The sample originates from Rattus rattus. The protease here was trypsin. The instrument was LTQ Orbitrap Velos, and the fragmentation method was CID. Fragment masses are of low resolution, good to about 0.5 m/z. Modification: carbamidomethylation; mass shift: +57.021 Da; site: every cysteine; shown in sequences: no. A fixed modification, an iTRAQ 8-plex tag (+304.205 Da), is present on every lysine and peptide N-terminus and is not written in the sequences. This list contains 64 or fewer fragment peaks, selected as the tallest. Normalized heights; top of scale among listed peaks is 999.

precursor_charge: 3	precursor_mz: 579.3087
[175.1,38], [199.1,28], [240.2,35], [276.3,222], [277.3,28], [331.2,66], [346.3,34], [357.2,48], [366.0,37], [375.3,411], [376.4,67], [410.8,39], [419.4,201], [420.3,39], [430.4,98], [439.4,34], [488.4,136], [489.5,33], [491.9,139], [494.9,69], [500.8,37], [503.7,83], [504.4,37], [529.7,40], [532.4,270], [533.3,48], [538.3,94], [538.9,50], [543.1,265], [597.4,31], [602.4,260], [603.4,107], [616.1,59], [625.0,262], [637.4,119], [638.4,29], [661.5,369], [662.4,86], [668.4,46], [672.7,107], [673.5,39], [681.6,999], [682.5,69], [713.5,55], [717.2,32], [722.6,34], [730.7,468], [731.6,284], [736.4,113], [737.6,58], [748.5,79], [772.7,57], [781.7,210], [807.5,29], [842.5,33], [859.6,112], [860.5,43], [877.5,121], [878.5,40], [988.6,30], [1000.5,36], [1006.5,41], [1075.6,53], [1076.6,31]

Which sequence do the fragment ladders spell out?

The precursor's neutral mass is 1734.904 Da, given m/z 579.3087 and charge 3+.

In the y series, reading runs from the C-terminus and begins at water plus a proton (19.018):
y1 175.1: +156.1 = R
y2 276.3: +101.2 = T
y3 375.3: +99.0 = V
y4 488.4: +113.1 = L/I
y5 602.4: +114.0 = N
y7 859.6: +257.2 = perhaps A + W, or C(+57.02) + P, or E + Q, or R + T (order unknown)
y9 1075.6: +216.0 = perhaps D + T, or E + S (order unknown)
Spacing between the final y ion and MH+: 660.3 = a gap that this step does not resolve

b ladder as read from the N-terminus, with a proton (1.007) as the base:
b1 419.4: +418.4 = N with the terminal +304.21
b2 532.4: +113.0 = L/I
b3 661.5: +129.1 = E
b4 748.5: +87.0 = S
b5 877.5: +129.0 = E
b6 1006.5: +129.0 = E

From b 1006.5, y 602.4 and the neutral mass: 128.0 = Q

The matching sequence is NIESEEQNLVTR, which has a calculated mass of 1734.905 Da. Note that the steps do not separate L from I.

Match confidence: 99%
What each peak is:
m/z 175.1: y1
m/z 276.3: y2
m/z 366.0: y6++
m/z 375.3: y3
m/z 376.4: y3 M+1
m/z 419.4: b1
m/z 420.3: b1 M+1
m/z 430.4: y7++
m/z 488.4: y4
m/z 489.5: y4 M+1
m/z 503.7: b6++
m/z 504.4: a2
m/z 532.4: b2
m/z 533.3: b2 M+1
m/z 538.3: y9++
m/z 602.4: y5
m/z 603.4: y5 M+1
m/z 625.0: b8++
m/z 661.5: b3
m/z 662.4: b3 M+1
m/z 672.7: b9-H2O++
m/z 681.6: b9++
m/z 713.5: y6-NH3
m/z 730.7: b10++ or y6
m/z 748.5: b4
m/z 781.7: b11++
m/z 842.5: y7-NH3
m/z 859.6: y7
m/z 877.5: b5
m/z 878.5: b5 M+1
m/z 1006.5: b6
m/z 1075.6: y9
m/z 1076.6: y9 M+1